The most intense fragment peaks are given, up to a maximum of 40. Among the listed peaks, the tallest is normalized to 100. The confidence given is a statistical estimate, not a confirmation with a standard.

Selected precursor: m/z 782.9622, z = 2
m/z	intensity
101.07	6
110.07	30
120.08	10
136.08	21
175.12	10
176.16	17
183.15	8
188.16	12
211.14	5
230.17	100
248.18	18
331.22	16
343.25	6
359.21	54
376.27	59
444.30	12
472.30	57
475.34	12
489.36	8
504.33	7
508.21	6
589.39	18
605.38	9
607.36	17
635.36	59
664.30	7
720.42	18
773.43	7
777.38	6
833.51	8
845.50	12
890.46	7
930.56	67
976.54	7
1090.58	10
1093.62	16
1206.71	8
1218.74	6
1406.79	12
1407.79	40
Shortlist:
- [TMT6plex]-ELYPLMNVK[TMT6plex] | secure
Elemental formula: C67[13C]8H123N13[15N]2O18S
Calculated mass: 1563.9100 Da
Share of listed intensity explained: 72%
Bonds covered: 8 of 8
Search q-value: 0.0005
Species: Nematostella vectensis
Measured neutral mass: 1563.910 Da
Order not shown by the fragments: none
What each peak is: 376.27 (y1), 475.34 (y2), 589.39 (y3), 720.42 (y4), 833.51 (y5), 930.56 (y6), 1093.62 (y7), 1206.71 (y8), 359.21 (b1), 472.30 (b2), 635.36 (b3), 845.50 (b5), 976.54 (b6), 1090.58 (b7), 331.22 (a1), 444.30 (a2), 607.36 (a3), 183.15 (int(PL-CO)), 211.14 (int(PL)), 136.08 (Y immonium), 230.17 (cleaved tag)

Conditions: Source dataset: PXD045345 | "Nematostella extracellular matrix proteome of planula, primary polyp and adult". Sample source (organism): Nematostella vectensis. Experimental condition: material: decellularized mesoglea (extracellular matrix). Proteins were proteolysed with trypsin. These spectra were measured on Q Exactive.